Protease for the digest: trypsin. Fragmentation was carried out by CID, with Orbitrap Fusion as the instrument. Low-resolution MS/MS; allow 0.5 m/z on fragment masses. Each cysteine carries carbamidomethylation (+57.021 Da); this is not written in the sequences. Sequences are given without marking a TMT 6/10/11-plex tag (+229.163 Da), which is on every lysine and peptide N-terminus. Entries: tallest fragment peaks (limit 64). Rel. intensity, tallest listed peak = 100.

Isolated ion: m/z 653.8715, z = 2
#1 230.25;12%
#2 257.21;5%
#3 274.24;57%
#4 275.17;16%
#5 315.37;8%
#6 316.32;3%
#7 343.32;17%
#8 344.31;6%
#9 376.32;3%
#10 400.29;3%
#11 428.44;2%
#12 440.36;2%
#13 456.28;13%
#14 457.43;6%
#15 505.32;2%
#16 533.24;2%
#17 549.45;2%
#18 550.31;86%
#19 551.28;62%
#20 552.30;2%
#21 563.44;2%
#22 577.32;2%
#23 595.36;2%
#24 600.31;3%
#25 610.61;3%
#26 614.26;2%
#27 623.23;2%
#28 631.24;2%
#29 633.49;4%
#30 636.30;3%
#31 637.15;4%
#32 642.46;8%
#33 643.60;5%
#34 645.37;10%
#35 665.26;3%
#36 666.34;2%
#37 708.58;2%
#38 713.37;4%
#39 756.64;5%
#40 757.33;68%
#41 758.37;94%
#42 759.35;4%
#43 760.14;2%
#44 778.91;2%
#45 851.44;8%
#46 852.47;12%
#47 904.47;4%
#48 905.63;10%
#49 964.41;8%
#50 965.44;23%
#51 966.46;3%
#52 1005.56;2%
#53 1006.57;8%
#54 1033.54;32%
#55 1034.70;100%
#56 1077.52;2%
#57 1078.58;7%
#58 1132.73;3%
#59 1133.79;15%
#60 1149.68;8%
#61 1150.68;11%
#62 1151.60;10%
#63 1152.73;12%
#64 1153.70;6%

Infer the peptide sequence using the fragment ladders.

The precursor m/z of 653.8715 at charge 2+ translates to a neutral mass of 1305.728 Da.

The y series goes from the C-terminus, and its starting value is water plus a proton (19.018):
y2 274.24: +255.22 = tentatively R + V, order unknown
y4 550.31: +276.07 = tentatively E + F, or E + M(+15.99), or L/I + Y, order unknown
y5 665.26: +114.95 = D
y6 851.44: +186.18 = W
y7 964.41: +112.97 = L/I
Step from the last y ion to MH+: 342.33 = L/I with the terminal +229.16

b series, reading in from the N-terminus, initial value a proton (1.007):
b1 343.32: +342.31 = L/I with the terminal +229.16
b2 456.28: +112.96 = L/I
b3 642.46: +186.18 = W
b4 757.33: +114.87 = D
b5 904.47: +147.14 = F
b6 1033.54: +129.07 = E
b7 1132.73: +99.19 = V
Delta mass, final b ion to full peptide (MH+ minus water): 156.00 = R

For the matched peptide, LLWDFEVR, the calculated mass is 1305.728 Da. These steps cannot tell L from I.

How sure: secure, 99%
Identified fragments: {"y2": 274.24, "y4": 550.31, "y5": 665.26, "y6": 851.44, "y7": 964.41, "b1": 343.32, "b2": 456.28, "b3": 642.46, "b4": 757.33, "b5": 904.47, "b6": 1033.54, "b7": 1132.73, "y2-NH3": 257.21, "y4-NH3": 533.24, "a1": 315.37, "a6": 1005.56}